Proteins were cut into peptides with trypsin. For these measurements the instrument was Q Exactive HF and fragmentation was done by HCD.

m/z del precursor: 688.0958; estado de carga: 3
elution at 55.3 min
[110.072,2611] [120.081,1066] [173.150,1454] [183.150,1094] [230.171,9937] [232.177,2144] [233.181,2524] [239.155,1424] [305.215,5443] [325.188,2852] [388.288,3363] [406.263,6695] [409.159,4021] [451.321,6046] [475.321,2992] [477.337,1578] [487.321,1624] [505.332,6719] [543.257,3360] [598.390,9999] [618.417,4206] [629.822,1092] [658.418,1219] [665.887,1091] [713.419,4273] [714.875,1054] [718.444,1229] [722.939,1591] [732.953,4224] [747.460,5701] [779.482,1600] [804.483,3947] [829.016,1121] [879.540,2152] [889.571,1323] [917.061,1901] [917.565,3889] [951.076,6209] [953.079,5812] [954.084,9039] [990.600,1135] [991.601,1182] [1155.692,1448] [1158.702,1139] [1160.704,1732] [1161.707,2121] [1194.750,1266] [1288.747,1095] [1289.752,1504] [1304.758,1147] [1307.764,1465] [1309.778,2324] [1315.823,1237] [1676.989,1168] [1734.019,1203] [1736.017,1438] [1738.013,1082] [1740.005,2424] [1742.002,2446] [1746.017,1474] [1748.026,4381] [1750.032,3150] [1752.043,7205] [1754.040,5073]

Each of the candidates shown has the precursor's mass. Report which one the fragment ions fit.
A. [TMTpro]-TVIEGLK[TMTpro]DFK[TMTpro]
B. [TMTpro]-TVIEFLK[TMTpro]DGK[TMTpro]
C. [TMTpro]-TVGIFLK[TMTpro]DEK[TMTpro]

(A)

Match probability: 0.90
Peaks accounted for: 120.081 [imm. F]; 305.215 [intact tag]; 406.263 [b1]; 451.321 [y1]; 477.337 [a2]; 487.321 [b2-H2O]; 505.332 [b2]; 598.390 [y2]; 618.417 [b3]; 658.418 [y6^2+]; 713.419 [y3]; 718.444 [internal-GLK[TMTpro]D]; 722.939 [y7^2+]; 732.953 [b8^2+]; 747.460 [b4]; 779.482 [y8^2+]; 804.483 [b5]; 829.016 [y9^2+]; 889.571 [a6]; 917.565 [b6]; 1315.823 [y6]